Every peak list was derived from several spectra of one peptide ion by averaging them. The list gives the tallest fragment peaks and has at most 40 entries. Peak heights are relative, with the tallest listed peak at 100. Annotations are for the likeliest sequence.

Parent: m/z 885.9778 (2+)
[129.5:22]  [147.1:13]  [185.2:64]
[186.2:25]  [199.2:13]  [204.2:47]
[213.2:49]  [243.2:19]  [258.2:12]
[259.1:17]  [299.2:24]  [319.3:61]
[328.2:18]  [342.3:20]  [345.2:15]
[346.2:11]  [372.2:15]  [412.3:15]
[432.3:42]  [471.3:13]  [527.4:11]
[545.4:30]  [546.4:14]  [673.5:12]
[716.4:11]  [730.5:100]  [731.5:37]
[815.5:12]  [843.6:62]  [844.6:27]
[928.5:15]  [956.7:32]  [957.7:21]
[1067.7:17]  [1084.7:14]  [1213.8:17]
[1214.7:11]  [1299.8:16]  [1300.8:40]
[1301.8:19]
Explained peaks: y(1) +K 147.1 | y(2) +G 204.2 | y(3) +D 319.3 | y(4) +I 432.3 | y(5) +I 545.4 | y(6) +Q 673.5 | y(7) +G 730.5 | y(8) +L 843.6 | y(9) +L 956.7 | y(10) +Q 1084.7 | y(11) +E 1213.8 | y(12) +S 1300.8 | b(2) +VL 213.2 | b(3) +E 342.3 | b(4) +E 471.3 | b(7) +SEQ 815.5 | b(8) +L 928.5 | y(5)-18 527.4 | y(10)-17 1067.7 | a(2) 185.2 | y(5) 13C 546.4 | y(7) 13C 731.5 | y(8) 13C 844.6 | y(9) 13C 957.7 | y(11) 13C 1214.7 | y(12) 13C 1301.8
Possible identities:
1. VLEESEQLLGQIIDGK - confident
Modified residues: none | Cleavages seen: 14 of 15

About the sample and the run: Species sampled: Zea mays. The fragments were produced by HCD. Fragment tolerance: 0.5 m/z.